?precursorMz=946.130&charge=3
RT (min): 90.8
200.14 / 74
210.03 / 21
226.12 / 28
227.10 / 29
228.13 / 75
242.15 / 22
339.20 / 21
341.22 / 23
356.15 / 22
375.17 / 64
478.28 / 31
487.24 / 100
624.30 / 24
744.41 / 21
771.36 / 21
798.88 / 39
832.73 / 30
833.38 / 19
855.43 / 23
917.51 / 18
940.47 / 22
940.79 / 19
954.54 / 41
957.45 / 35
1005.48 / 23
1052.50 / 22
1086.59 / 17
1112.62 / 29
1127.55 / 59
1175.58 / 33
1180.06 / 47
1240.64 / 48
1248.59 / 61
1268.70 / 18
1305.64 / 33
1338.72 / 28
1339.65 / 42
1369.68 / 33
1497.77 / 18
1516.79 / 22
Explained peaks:
a2: 200.14
internal PE: 227.10
b2: 228.13
b3: 341.22
internal PEE: 356.15
b4: 478.28
y4: 487.24
y5: 624.30
y6: 771.36
b15 2+: 798.88
y22 3+: 832.73
b16 2+: 855.43
b18 2+: 940.47
y7: 957.45
b10: 1052.50
y9: 1127.55
b21 2+: 1175.58
y21 2+: 1180.06
y10: 1240.64
y22 2+: 1248.59
y11: 1369.68
y12: 1497.77
Peptide call: NIIHGSDSVESAEKEIGLWFHPEEL [high, 99%]
Modifications: none; Calculated monoisotopic mass: 2835.3715 Da; Cleavages seen: 12 of 24; Source protein: Nucleoside diphosphate kinase A (NME1, P15531); Location: 115-139; Precursor neutral mass: 2835.368 Da; Order taken from the database: N1-I2, G5-E10, S11-E13, G17-L18, P22-L25

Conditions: The sample material stems from Homo sapiens. Sample details: material: lung tissue; clinical group: lung adenocarcinoma tumor; method: nanoLC-MS/MS, Q Exactive Plus, data-dependent, label-free. Fragmentation used: HCD.